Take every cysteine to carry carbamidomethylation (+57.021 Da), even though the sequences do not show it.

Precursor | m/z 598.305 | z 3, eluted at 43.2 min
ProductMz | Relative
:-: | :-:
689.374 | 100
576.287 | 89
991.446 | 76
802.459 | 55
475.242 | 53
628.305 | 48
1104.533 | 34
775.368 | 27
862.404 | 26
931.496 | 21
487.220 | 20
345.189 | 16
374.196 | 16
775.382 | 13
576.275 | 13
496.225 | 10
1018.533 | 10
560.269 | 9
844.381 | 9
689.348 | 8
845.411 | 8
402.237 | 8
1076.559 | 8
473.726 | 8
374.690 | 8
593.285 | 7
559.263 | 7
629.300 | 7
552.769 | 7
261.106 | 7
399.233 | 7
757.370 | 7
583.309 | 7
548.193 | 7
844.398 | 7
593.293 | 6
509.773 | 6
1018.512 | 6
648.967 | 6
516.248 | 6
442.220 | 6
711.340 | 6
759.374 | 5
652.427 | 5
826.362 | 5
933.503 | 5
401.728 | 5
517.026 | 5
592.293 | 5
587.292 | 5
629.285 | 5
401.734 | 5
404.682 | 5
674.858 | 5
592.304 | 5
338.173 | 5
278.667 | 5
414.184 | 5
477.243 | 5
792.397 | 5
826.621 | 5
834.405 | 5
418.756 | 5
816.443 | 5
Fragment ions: {"475.242": "y3", "576.287": "y4", "689.374": "y5", "345.189": "y5(2+)", "802.459": "y6", "401.734": "y6(2+)", "931.496": "y7", "1018.533": "y8", "509.773": "y8(2+)", "583.309": "y9(2+)", "399.233": "b3", "628.305": "b5", "775.368": "b6", "862.404": "b7", "991.446": "b8", "496.225": "b8(2+)", "1104.533": "b9", "552.769": "b9(2+)", "559.263": "y4-NH3", "757.370": "b6-H2O", "844.398": "b7-H2O", "487.220": "b8-H2O(2+)", "834.405": "a7", "592.304": "prec-H2O(3+)"}
Ranking:
* LRENDFSEIITHYR - 99%
Modified residues: none
Monoisotopic mass: 1791.8904 Da
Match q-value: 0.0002
From protein: ABC transporter ATP-binding protein (NEF87_000986, A0ABY6HQ73)
Position in protein: 4-17
Order taken from the database: L1-E3, N4-D5, H12-R14

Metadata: Sample: Candidatus Lokiarchaeum ossiferum. The digest was prepared with trypsin. Tandem mass spectra were obtained on timsTOF HT.